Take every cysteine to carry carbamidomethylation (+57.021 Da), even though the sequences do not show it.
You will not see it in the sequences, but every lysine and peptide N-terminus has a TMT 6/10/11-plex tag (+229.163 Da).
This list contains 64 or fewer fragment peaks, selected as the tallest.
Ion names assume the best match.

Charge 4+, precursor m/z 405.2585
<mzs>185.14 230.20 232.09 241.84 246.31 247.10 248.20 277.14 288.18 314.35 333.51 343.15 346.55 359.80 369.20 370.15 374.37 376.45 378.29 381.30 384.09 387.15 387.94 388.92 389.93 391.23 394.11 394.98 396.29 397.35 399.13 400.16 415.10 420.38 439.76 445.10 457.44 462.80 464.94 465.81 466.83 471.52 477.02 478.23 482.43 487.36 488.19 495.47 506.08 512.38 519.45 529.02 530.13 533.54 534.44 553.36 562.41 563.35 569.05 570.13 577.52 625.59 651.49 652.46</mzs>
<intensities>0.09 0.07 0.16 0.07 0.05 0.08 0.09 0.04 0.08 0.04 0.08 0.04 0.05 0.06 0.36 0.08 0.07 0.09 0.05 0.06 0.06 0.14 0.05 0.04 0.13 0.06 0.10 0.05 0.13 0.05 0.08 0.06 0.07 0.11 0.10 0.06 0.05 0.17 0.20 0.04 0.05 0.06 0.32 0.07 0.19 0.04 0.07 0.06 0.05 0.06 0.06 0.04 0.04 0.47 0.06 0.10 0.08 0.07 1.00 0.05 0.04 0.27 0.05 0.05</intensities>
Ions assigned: 232.09 y2, 369.20 y3, 185.14 y3++, 553.36 y5, 420.38 b6++, 477.02 b7++, 533.54 b8++, 569.05 b9++, 625.59 b10++, 482.43 y4 or b2-NH3, 370.15 y3 isotope
Peptide candidates:
1) LRPGVSILALHGR, probability 0.99
Mods: only the fixed ones | Formula: C70[13C]4H129N22[15N]O17 | Calculated mass: 1617.0041 Da | Precursor error: +0.5 ppm | Share of listed intensity explained: 46% | Backbone bonds with an ion: 6 of 12 | Residues the ladder does not order: L1-S6, G12-R13

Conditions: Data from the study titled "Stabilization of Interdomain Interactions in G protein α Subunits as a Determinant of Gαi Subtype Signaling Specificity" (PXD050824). Organism(s): Homo sapiens. Digestion was done with trypsin. Note that the data were acquired on Orbitrap Fusion with CID fragmentation. Fragment tolerance: 0.5 m/z.